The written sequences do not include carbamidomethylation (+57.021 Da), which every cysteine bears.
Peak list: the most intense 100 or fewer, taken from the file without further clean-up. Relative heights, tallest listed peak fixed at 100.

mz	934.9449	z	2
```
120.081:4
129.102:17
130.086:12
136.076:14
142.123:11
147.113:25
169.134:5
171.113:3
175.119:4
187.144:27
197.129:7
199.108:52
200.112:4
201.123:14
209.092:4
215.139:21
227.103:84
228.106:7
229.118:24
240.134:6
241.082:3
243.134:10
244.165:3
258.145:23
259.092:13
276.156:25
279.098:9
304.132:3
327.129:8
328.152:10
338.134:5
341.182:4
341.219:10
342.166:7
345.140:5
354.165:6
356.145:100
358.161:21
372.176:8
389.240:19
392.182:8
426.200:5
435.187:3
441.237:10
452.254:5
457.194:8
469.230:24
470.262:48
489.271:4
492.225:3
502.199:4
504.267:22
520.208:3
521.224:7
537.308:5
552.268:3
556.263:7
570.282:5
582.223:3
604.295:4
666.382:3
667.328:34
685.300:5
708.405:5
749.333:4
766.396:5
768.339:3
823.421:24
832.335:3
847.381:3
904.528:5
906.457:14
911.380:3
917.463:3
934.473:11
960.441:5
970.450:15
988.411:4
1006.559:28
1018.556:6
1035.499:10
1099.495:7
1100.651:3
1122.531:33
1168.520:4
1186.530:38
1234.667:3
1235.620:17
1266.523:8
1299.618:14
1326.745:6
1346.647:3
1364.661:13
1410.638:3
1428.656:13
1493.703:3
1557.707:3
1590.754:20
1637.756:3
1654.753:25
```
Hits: {"ITPEELSEM(ox)GVYDIEK": "50%", "LTPEELSEM(ox)GVYDIEK": "50%"}
Mass alone cannot separate the I and L versions.
Neutral mass: 1867.875 Da
Interpreted peaks, assuming the first:
ion	m/z
y1	147.11
y2	276.16
y3	389.24
y4	504.27
y5	667.33
y6	766.40
y7	823.42
y8	970.45
y9	1099.50
y10	1186.53
y11	1299.62
y12	1428.66
y13	1557.71
y14	1654.75
b2	215.14
b4	441.24
b5	570.28
y1-H2O	129.10
y1-NH3	130.09
y2-H2O	258.15
y8-CH4SO	906.46
y9-CH4SO	1035.50
y10-CH4SO	1122.53
y10-H2O	1168.52
y11-CH4SO	1235.62
y12-CH4SO	1364.66
y12-H2O	1410.64
y13-CH4SO	1493.70
y14-CH4SO	1590.75
b2-H2O	197.13
b5-H2O	552.27
a2	187.14
internal M(ox)GV	304.13
internal TPE	328.15
internal PEE-H2O	338.13
internal EEL-H2O	354.17
internal PEE	356.15
internal DIE	358.16
internal EEL	372.18
internal YDI	392.18
internal GVYD	435.19
internal TPEE	457.19
internal PEEL	469.23
internal YDIE	521.22
internal PEELS	556.26
internal PEELSE	685.30
Y immonium	136.08

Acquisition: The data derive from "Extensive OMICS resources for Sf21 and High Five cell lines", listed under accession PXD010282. Species listed for the study: Spodoptera frugiperda and Trichoplusia ni. The sample: strain: Sf21; material: cells; extract: tryptic peptides, high pH reversed-phase prefractionated; method: MaxQuant Andromeda peak list, HCD FTMS. Enzyme: trypsin. Fragment peaks have been charge-reduced to 1+ wherever their charge could be determined.